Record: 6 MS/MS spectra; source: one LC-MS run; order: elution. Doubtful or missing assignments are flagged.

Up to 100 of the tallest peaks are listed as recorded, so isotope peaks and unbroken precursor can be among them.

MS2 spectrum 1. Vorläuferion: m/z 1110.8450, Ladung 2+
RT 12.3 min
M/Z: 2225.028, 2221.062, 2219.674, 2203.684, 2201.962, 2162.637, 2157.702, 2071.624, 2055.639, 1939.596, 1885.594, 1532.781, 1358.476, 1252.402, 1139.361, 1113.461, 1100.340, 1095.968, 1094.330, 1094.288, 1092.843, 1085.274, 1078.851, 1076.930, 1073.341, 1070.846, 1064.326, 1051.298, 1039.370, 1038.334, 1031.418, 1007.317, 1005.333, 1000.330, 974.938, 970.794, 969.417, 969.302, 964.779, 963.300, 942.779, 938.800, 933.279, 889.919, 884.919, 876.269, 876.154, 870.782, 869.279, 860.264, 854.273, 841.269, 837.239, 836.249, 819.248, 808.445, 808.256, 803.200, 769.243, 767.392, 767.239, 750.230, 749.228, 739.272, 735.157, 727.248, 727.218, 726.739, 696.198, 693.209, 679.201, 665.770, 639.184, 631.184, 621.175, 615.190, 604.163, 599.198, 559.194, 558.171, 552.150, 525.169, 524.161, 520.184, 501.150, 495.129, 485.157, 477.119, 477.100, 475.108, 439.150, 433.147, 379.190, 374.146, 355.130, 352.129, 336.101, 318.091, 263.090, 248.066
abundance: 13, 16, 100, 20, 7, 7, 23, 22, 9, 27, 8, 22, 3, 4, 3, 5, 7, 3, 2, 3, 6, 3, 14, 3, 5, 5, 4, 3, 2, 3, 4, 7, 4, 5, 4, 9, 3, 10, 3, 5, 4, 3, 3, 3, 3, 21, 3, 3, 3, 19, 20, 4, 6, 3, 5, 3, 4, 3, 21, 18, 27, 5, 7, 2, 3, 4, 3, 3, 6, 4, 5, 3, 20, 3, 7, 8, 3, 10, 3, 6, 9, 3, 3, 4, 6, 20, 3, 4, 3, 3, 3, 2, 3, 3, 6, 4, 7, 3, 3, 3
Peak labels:
y4	501.150
y5	558.171
y6	615.190
y8	819.248
y9	876.269
y10	1007.317
y11	1064.326
y13	1252.402
b2	248.066
b4	495.129
b5	552.150
b6	639.184
b7	696.198
b8	767.239
b9	854.273
b10	969.302
b11	1100.340
b22	2071.624
y2-H2O	263.090
y11-CH4SO	1000.330
b4-H2O	477.119
b6-H2O	621.175
b8-H2O	749.228
b9-H2O	836.249
b12-H2O	1139.361
prec-CH4SO++	1078.851
b8-H2O isotope	750.230
Best match: SC(+57.02)SC(+57.02)GSGASDMGGMGGM(+15.99)GGM(+31.99)GMM
How sure: 85%
Molecular formula: C77H129N25O35S8; Monoisotopic mass: 2219.6849 Da; Share of listed intensity explained: 33%; Protein match: Chaperonin GroEL (groEL, B2UKV8); Measured neutral mass: 2219.675 Da; Residues whose order the peaks leave open: S1-C2, S3-C4, G16-M17, M20-M22

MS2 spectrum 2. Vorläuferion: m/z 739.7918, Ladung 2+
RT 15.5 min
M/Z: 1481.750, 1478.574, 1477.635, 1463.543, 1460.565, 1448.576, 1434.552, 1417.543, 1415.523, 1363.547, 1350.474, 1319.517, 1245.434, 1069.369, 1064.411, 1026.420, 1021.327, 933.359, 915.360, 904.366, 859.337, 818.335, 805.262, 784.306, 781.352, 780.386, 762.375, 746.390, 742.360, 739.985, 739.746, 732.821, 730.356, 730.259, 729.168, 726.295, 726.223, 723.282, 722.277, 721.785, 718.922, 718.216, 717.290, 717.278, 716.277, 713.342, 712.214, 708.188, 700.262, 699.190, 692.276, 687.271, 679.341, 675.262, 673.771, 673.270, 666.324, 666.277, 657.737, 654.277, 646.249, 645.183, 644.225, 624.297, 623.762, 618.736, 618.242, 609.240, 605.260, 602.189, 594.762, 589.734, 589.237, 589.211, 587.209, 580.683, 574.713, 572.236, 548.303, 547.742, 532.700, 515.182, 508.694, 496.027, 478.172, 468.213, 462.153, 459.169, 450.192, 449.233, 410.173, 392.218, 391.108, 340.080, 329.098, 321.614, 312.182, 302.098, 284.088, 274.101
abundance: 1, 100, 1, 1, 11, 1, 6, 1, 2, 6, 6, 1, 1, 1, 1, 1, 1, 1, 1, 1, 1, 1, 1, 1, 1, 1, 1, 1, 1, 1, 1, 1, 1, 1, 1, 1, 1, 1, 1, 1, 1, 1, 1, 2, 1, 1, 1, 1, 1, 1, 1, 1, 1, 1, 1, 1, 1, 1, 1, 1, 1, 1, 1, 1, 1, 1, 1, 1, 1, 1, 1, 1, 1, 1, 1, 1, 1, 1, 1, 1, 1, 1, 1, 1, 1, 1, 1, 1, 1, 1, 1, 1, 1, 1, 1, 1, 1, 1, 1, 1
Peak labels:
y4	392.218
y5	449.233
y6	548.303
y7	679.341
y8	780.386
y9	933.359
y10	1064.411
y10++	532.700
y13	1363.547
b3	302.098
b6	699.190
b12	1245.434
y8-H2O	762.375
y9-H2O	915.360
y13-H2O++	673.270
b3-H2O	284.088
b10-H2O	1069.369
a3	274.101
prec	1478.574
y13-H2O++ isotope	673.771
Best match: DGEIMDTMVGASSK + a calcium ion in place of two protons (+37.947 Da) (site open)
How sure: 40%
Measured neutral mass: 1477.569 Da

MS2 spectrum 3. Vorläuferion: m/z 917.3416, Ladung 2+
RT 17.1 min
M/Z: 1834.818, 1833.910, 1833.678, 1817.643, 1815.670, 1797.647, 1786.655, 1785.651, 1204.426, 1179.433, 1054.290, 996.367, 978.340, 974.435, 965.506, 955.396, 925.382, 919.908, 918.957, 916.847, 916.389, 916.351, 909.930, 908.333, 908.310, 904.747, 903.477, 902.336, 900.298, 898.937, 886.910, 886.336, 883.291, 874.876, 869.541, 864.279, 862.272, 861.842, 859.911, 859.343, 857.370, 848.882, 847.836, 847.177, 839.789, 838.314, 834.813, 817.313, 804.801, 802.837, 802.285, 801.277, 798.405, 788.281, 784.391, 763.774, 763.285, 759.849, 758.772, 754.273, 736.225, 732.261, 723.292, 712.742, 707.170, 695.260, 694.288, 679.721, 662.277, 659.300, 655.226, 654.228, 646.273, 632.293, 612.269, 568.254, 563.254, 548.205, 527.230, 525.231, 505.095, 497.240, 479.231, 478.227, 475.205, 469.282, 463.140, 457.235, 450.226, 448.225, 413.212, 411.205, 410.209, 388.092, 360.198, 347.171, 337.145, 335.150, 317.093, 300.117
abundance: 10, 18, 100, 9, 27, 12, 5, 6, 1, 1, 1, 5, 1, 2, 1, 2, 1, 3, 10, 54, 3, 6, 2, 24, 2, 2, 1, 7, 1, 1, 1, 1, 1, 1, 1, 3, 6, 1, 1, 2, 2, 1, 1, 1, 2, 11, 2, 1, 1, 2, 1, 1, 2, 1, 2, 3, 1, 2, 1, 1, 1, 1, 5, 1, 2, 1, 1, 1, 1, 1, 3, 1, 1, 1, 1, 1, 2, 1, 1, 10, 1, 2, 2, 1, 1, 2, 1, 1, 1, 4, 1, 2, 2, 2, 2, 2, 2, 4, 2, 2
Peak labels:
y2	335.150
y3	448.225
y4	563.254
y5	723.292
y6	862.272
y10++	655.226
y11++	712.742
b3	410.209
b4	525.231
b5	612.269
b7	859.343
y9-H2O	1204.426
y13-H2O++	834.813
a4	497.240
prec-H2O++	908.333
prec	1833.678
Best match: FYVDSSC(+57.02)IDC(+57.02)DLC(+57.02)R + an aluminium ion in place of three protons (+23.958 Da) (site open)
How sure: 75%
Measured neutral mass: 1832.669 Da

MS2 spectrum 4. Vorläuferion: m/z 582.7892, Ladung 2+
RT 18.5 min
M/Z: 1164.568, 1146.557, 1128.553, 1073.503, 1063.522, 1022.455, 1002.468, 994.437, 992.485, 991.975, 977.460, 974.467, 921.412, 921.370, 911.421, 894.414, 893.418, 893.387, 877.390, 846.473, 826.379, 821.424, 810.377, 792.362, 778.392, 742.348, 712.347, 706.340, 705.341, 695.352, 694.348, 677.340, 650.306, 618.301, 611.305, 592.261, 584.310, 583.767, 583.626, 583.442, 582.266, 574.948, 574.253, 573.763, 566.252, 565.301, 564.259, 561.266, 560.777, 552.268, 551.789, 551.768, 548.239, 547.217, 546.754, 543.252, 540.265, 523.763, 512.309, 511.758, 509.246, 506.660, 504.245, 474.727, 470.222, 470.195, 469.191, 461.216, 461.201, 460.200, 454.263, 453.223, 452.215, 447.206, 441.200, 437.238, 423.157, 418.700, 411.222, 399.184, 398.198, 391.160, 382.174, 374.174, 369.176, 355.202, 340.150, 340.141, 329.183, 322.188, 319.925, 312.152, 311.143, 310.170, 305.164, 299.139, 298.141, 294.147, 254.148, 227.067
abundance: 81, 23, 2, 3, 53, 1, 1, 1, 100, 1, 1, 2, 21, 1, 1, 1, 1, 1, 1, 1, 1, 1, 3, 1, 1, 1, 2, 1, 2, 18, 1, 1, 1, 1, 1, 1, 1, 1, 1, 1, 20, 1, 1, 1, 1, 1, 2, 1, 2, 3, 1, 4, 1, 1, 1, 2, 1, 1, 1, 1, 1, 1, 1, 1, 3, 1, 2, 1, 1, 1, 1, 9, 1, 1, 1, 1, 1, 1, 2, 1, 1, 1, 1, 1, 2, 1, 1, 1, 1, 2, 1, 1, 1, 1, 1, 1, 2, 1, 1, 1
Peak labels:
y2	322.188
y3	453.223
y5	695.352
y6	810.377
y7	893.418
y7++	447.206
y8	992.485
y9	1063.522
b4	355.202
b5	470.222
b7	712.347
y2-NH3	305.164
y4-H2O	564.259
y5-H2O	677.340
y6-H2O	792.362
y8-H2O	974.467
b3-H2O	254.148
b5-H2O	452.215
b6-H2O	565.301
b7-H2O	694.348
prec	1164.568
internal VT(-18.01)D	298.141
internal T(-18.01)DI	312.152
internal AVT(-18.01)D	369.176
internal IEM	374.174
internal VT(-18.01)DI	411.222
internal T(-18.01)DIE	441.200
y7 isotope	894.414
Best match: TAVT(-18.01)DIEMFR
How sure: 55%
Measured neutral mass: 1163.564 Da

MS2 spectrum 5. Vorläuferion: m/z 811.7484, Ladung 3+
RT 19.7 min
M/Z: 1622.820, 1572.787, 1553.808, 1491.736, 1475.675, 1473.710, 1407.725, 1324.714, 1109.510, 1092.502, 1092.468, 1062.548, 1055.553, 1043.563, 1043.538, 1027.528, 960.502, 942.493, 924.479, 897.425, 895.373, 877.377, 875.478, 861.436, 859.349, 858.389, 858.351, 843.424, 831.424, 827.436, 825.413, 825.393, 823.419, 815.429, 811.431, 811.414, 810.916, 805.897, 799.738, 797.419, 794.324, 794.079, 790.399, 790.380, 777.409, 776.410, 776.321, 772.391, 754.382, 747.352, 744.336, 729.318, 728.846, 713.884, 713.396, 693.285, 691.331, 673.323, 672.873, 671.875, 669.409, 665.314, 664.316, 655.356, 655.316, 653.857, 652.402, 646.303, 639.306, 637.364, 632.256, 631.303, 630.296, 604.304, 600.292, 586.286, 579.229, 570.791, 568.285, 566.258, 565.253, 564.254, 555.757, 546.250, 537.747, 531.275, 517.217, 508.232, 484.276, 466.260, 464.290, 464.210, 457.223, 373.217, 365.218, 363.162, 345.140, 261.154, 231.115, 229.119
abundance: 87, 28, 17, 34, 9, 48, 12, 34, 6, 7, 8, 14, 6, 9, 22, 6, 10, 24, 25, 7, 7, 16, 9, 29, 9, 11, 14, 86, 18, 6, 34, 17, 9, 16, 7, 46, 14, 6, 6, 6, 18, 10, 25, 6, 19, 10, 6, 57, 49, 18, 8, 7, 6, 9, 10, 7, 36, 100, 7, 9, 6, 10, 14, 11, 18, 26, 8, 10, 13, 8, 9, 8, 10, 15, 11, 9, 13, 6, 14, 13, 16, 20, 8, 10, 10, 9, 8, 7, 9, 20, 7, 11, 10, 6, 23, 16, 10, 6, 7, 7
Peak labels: none
Best match: no confident match
Measured neutral mass: 2432.223 Da

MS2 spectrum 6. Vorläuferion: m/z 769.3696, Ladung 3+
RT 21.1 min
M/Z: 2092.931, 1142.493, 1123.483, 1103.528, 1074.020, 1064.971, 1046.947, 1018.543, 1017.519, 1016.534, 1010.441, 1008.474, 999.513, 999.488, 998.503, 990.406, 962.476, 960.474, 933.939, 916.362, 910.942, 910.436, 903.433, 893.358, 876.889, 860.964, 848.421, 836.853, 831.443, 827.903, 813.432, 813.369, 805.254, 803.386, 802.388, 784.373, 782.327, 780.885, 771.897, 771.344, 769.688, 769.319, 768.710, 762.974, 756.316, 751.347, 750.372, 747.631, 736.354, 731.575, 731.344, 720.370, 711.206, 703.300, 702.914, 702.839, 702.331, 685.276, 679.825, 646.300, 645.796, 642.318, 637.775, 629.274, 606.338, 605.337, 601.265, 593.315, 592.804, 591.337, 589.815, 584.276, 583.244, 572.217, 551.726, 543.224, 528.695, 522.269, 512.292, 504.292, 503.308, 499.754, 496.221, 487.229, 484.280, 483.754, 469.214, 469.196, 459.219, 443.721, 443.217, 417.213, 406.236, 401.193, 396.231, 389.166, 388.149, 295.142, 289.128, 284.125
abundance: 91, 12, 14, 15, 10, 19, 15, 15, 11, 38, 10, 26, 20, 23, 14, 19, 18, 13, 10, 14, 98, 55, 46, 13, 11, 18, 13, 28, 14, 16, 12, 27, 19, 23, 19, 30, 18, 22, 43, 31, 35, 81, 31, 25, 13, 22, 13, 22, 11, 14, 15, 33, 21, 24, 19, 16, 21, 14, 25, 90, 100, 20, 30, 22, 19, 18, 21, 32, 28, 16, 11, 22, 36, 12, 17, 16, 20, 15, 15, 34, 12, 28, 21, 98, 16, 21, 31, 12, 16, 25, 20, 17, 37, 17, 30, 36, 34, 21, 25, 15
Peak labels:
y4	504.292
y5	605.337
y6	720.370
y7	848.421
y8	1008.474
y11++	645.796
y12++	702.331
y16++	910.436
b4	487.229
b5	584.276
b7	802.388
b8	903.433
b9	1016.534
y2-NH3	289.128
y8-NH3++	496.221
b4-H2O	469.214
b7-H2O	784.373
b9-H2O	998.503
b9-NH3	999.488
internal PAFT	417.213
y11++ isotope	646.300
y12++ isotope	702.839
y16++ isotope	910.942
Best match: GW(+15.99)QVPAFTLPANC(+57.02)QDTVVMR
How sure: 70%
Measured neutral mass: 2305.087 Da

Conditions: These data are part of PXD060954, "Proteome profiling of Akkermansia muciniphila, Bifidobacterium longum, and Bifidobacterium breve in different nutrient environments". Taxon: Akkermansia muciniphila ATCC BAA-835. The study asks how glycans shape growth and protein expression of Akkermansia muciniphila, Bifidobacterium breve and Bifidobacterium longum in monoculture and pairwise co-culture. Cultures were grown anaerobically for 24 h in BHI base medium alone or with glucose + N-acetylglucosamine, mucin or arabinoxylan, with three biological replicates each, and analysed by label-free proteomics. Sample conditions: strain: ATCC BAA-835; treatment: monoculture; medium: BHI base medium; material: cell pellet; time: 24 h. Cleavage enzyme: trypsin. Run on timsTOF Pro.